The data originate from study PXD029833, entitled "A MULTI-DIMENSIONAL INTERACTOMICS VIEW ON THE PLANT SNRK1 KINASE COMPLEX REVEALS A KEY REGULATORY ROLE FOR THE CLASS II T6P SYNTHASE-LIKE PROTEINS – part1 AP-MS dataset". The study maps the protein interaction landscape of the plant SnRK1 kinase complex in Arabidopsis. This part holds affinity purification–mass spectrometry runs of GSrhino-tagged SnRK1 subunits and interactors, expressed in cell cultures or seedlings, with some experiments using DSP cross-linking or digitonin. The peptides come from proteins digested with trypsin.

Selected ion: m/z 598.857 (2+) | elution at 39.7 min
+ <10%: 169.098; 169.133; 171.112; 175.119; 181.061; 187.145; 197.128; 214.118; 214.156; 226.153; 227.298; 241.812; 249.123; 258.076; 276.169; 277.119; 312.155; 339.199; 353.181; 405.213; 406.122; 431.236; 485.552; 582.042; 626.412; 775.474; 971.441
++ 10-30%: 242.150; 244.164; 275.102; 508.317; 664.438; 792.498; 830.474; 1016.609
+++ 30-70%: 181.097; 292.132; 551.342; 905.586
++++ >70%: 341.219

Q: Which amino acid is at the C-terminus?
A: K (lysine).

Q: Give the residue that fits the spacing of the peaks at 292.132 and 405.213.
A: For a gap of 113.081, the match is leucine or isoleucine (L/I), with residue mass 113.084.

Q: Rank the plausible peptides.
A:
1) YQIQIPLPPK (0.99)

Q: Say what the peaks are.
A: 341.219 = y3+, 292.132 = b2+, 905.586 = y8+, 792.498 = y7+, 242.150 = internal-QI, 275.102 = b2-NH3+, 244.164 = y2+, 664.438 = y6+, 1016.609 = y9-NH3+, 405.213 = b3+, 775.474 = y7-NH3+, 214.156 = internal-QI-CO